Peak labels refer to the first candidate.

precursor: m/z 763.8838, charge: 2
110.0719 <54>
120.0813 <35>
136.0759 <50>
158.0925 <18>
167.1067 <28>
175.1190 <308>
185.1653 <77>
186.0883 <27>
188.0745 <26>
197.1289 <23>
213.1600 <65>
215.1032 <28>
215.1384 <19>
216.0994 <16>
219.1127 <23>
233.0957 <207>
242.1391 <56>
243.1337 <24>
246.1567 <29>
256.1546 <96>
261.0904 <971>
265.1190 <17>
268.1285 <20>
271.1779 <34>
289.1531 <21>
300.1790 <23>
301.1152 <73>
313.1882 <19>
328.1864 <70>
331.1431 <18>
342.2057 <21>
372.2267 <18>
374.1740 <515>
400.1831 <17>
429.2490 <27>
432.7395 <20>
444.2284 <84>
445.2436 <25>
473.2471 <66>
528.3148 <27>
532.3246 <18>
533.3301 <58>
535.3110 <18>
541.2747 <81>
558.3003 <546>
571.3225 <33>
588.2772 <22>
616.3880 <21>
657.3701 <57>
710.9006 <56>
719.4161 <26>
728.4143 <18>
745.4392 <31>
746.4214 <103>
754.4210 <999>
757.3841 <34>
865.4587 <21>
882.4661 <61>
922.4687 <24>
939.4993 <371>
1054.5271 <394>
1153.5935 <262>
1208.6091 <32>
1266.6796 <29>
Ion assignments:
158.0925 y(1)-NH3
175.1190 y(1)
185.1653 internal IV-CO
186.0883 internal GQ
197.1289 internal PV
213.1600 internal IV
215.1032 internal VD
215.1384 internal EI-CO
233.0957 a(2)
243.1337 internal EI
261.0904 b(2)
301.1152 internal DGQ
328.1864 internal IVD
374.1740 b(3)
400.1831 internal VDGQ
432.7395 y(8)-H2O^2
473.2471 b(4)
541.2747 y(5)-NH3
558.3003 y(5)
657.3701 y(6)
754.4210 y(7)
865.4587 y(8)-NH3
922.4687 y(9)-NH3
939.4993 y(9)
1054.5271 y(10)
1153.5935 y(11)
1266.6796 y(12)
Peptide call: MEIVDGQPVPTGQR
Confidence: 99%
Formula: C64H107N19O22S | Theoretical neutral mass: 1525.7559 Da | Error: -1.9 ppm | Protein: ABC transporter, permease protein (MXAN_2429, Q1D9M4) | Measured neutral mass: 1525.753 Da

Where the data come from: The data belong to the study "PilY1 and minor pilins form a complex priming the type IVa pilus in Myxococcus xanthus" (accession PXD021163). The analysed material came from Myxococcus xanthus DK 1622. The sample: strain: DK1622 derivative. Digestion of the proteins employed trypsin. Data were collected on Q Exactive.